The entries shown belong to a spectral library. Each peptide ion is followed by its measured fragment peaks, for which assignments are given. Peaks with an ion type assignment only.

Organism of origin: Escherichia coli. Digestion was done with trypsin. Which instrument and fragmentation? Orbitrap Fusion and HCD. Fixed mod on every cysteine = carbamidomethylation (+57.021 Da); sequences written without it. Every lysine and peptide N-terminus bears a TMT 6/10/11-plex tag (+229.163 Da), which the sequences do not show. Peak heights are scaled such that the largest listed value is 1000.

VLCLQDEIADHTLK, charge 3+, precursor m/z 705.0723
1654.866 = 153 <y12-NH3>
1087.566 = 362 <b7>
1069.547 = 213 <b7-H2O>
958.528 = 218 <b6>
869.482 = 1000 <b13^2>
727.470 = 225 <y4>
715.444 = 197 <b4>
602.359 = 267 <b3>
590.413 = 389 <y3>
489.366 = 428 <y2>
442.329 = 200 <b2>
376.282 = 919 <y1>
355.235 = 142 <y4-H2O^2>
110.071 = 243 <imm(H)>
How sure: 0.99

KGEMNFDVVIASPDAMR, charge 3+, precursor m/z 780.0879
1280.682 = 124 <b7>
1058.564 = 96 <y10>
959.497 = 167 <y9>
860.429 = 316 <y8>
796.457 = 83 <b10^2>
747.345 = 144 <y7>
740.414 = 199 <b9^2 iso1>
739.913 = 182 <b9^2>
690.880 = 401 <b8^2 iso1>
690.378 = 341 <b8^2>
640.845 = 1000 <b7^2>
510.299 = 168 <b5^2 iso1>
509.797 = 159 <b5^2>
387.255 = 140 <b3^2>
377.196 = 257 <y3>
284.124 = 71 <PDA internal>
175.118 = 104 <y1>
How sure: 0.99

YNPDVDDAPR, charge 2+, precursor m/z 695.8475
1119.520 = 137 <b8>
1091.526 = 19 <a8>
1048.484 = 567 <b7>
1031.459 = 27 <b7-NH3>
998.453 = 147 <y9>
981.427 = 45 <y9-NH3>
933.457 = 265 <b6>
884.410 = 226 <y8>
818.431 = 61 <b5>
787.358 = 29 <y7>
770.331 = 24 <y7-NH3>
719.362 = 422 <b4>
687.333 = 66 <prec-NH3^2>
686.841 = 37 <prec-H2O^2>
672.331 = 325 <y6>
604.335 = 30 <b3>
573.263 = 37 <y5>
542.209 = 35 <PDVDD internal>
458.236 = 462 <y4>
427.182 = 36 <PDVD internal>
343.209 = 1000 <y3>
326.182 = 58 <y3-NH3>
325.198 = 24 <y3-H2O>
272.172 = 158 <y2>
255.145 = 342 <y2-NH3>
213.087 = 30 <PD internal>
175.119 = 255 <y1>
158.092 = 46 <y1-NH3>
How sure: 0.99

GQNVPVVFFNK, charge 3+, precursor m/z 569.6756
1079.649 = 95 <y7>
1070.624 = 34 <b8>
982.597 = 41 <y6>
923.555 = 239 <b7>
895.561 = 34 <a7>
883.529 = 196 <y5>
824.488 = 502 <b6>
796.493 = 132 <a6>
784.461 = 469 <y4>
725.420 = 58 <b5>
637.393 = 568 <y3>
628.367 = 1000 <b4>
620.366 = 39 <y3-NH3>
600.372 = 334 <a4>
529.299 = 899 <b3>
501.303 = 86 <a3>
490.325 = 678 <y2>
473.298 = 96 <y2-NH3>
415.256 = 139 <b2>
387.259 = 32 <a2>
376.282 = 297 <y1>
319.200 = 28 <y3^2>
296.197 = 108 <VPV internal>
295.144 = 29 <FF internal>
287.198 = 27 <b1>
267.149 = 96 <FF-CO internal>
247.144 = 28 <VF internal>
219.149 = 76 <VF-CO internal>
197.128 = 232 <VP internal>
169.133 = 200 <VP-CO internal>
120.081 = 457 <imm(F)>
How sure: 0.99

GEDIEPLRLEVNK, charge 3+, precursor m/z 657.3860
1122.602 = 96 <b8-NH3>
970.594 = 85 <y6-NH3>
831.520 = 269 <y5>
798.434 = 168 <b12^2 iso1>
797.938 = 101 <b12^2>
777.959 = 119 <y11^2>
773.394 = 815 <b5>
745.399 = 149 <a5>
720.446 = 822 <y10^2>
718.436 = 206 <y4>
691.382 = 163 <b10^2>
651.714 = 77 <prec-NH3^3>
644.350 = 226 <b4>
599.382 = 1000 <y8^2>
590.869 = 126 <y8-NH3^2>
589.393 = 283 <y3>
570.319 = 161 <b8^2>
531.267 = 802 <b3>
490.325 = 294 <y2>
473.298 = 69 <y2-NH3>
416.240 = 124 <b2>
376.282 = 396 <y1>
287.198 = 68 <b1>
How sure: 0.99